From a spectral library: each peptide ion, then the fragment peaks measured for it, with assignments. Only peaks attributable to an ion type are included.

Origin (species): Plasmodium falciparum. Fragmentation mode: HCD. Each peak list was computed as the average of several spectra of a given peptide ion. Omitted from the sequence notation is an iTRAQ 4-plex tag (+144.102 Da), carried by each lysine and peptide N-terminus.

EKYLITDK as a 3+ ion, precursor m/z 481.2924
136.076 7 imm(Y)
145.109 13 cleaved tag
273.679 10 b2^2+
291.216 100 y1
355.211 40 b3^2+
406.243 18 y2
411.753 51 b4^2+
468.296 26 b5^2+
475.291 11 precursor-H2O^3+
507.291 81 y3
509.815 7 b6-H2O^2+
576.333 17 b7^2+
584.865 9 y7^2+
620.376 41 y4
709.415 10 b3
715.451 9 y5-H2O
733.462 6 y5
822.500 14 b4
Est. probability: 99%

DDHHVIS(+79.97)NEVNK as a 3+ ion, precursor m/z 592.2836
110.072 76 imm(H)
145.108 14 cleaved tag
260.137 11 b1
275.126 9 internal-HH
291.216 58 y1
325.145 86 b4^2+
374.680 33 b5^2+
375.163 67 b2
388.233 24 y2-NH3
405.259 84 y2
431.222 8 b6^2+
465.733 8 b7-H3PO4^2+
484.229 29 a3
494.213 19 b3-H2O
504.328 51 y3
512.224 100 b3
514.798 10 y8-H3PO4^2+
522.754 13 b8-H3PO4^2+
559.626 87 precursor-H3PO4^3+
583.328 15 y9-H3PO4^2+
587.276 30 b9-H3PO4^2+
615.363 14 y4-H2O
621.289 24 a4
633.372 16 y4
636.815 7 b10-H3PO4^2+
649.284 52 b4
651.858 13 y10-H3PO4^2+
747.416 11 y5
748.352 15 b5
816.437 29 y6-H3PO4
929.521 37 y7-H3PO4
1028.589 10 y8-H3PO4
Est. probability: 99%

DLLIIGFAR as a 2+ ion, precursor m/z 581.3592
145.109 16 cleaved tag
158.092 10 y1-NH3
175.118 7 y1
260.136 49 b1
345.225 11 a2
373.220 36 b2
433.220 9 y4-NH3
450.245 56 y4
458.309 36 a3
486.304 72 b3
546.302 11 y5-NH3
563.329 100 y5
571.393 8 a4
599.388 35 b4
676.413 90 y6
769.494 7 b6
789.498 51 y7
902.581 41 y8
Est. probability: 99%